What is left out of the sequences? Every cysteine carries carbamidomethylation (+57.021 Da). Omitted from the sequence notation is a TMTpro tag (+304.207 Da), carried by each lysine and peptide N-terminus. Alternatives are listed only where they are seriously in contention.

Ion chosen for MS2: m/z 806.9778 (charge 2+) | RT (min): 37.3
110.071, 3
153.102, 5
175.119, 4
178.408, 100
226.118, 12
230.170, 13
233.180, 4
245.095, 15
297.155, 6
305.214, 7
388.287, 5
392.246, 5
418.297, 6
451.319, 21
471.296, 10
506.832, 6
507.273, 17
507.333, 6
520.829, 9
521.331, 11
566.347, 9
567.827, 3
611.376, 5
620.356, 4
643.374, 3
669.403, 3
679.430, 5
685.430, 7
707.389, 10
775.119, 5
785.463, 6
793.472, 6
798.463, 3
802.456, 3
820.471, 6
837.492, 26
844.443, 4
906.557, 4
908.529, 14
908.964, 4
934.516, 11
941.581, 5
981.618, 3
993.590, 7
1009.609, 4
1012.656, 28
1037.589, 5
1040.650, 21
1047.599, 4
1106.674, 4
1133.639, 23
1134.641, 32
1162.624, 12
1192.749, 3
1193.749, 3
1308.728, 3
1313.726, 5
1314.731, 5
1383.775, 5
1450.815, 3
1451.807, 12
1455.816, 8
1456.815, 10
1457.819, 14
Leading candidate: SDISLNIDK
Estimated confidence: almost certain
Chemical formula: C58[13C]14H123N13[15N]4O23
Monoisotopic mass: 1611.9329 Da
Error: +5.1 ppm
Share of listed intensity explained: 22%
Bonds covered: 8 of 8
Species: Homo sapiens
Order not shown by the fragments: none
Ions assigned: 451.319 [y1], 507.273 [b2], 1162.624 [b8], 934.516 [b6], 707.389 [b4], 566.347 [y2], 993.590 [y6], 305.214 [intact tag], 793.472 [y4], 820.471 [b5], 679.430 [y3], 392.246 [b1], 1106.674 [y7], 620.356 [b3], 1047.599 [b7], 906.557 [y5], 802.456 [b5-H2O], 798.463 [prec-NH3^2]

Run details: The sample was sourced from Homo sapiens. The study tests whether degrading MDM2 (KTX-049, KT-253) activates p53 more potently than inhibiting it (DS-3032) in Merkel cell carcinoma. In this dataset, virus-positive MCC cell lines MKL-1 and WaGa were treated in triplicate with DMSO, KTX-049 or DS-3032 for 1 or 24 h. Their proteomes were profiled by TMT multiplexing, with each run being one fraction of a cell-line plex. Digestion enzyme: trypsin. The spectra come from Orbitrap Fusion Lumos, and fragmentation was by HCD.